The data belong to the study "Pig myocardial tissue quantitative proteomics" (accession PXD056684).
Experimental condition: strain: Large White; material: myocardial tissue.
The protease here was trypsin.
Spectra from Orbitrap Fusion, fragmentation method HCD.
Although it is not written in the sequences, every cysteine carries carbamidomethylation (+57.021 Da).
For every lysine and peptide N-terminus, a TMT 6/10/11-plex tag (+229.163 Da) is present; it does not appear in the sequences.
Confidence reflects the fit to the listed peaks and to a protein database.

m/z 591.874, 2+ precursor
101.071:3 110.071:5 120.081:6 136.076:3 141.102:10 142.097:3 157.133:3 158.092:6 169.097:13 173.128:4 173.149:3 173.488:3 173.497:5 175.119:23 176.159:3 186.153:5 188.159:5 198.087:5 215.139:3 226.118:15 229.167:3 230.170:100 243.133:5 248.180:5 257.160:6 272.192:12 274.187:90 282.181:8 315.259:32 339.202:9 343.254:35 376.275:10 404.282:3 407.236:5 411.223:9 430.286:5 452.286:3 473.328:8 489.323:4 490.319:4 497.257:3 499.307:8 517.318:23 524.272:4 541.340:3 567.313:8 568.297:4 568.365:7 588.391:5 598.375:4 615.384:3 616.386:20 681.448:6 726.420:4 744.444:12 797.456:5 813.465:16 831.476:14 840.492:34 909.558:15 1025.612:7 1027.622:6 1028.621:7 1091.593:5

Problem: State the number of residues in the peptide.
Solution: Length: 8 residues.

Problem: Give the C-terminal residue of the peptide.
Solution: Arginine (R).

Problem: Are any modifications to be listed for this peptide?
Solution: None.

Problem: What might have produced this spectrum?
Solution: IPQLLDVR (confident)

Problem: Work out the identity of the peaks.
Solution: [(175.119, "y1"), (274.187, "y2"), (615.384, "y5"), (840.492, "y7"), (343.254, "b1"), (568.365, "b3"), (681.448, "b4"), (909.558, "b6"), (158.092, "y1-NH3"), (257.160, "y2-NH3"), (726.420, "y6-NH3"), (315.259, "a1"), (339.202, "int(PQL)"), (452.286, "int(PQLL)"), (567.313, "int(PQLLD)"), (101.071, "immonium Q"), (230.170, "intact tag")]

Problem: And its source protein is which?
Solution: Neutral cholesterol ester hydrolase 1 (A0A8D1XYH7), residues 316 to 323; number of other genes with the same peptide: 12.

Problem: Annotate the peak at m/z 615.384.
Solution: m/z 615.384 corresponds to y5, i.e. the last 5 residues (LLDVR), charge 1+.

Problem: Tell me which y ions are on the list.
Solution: y1, y2, y5 and y7.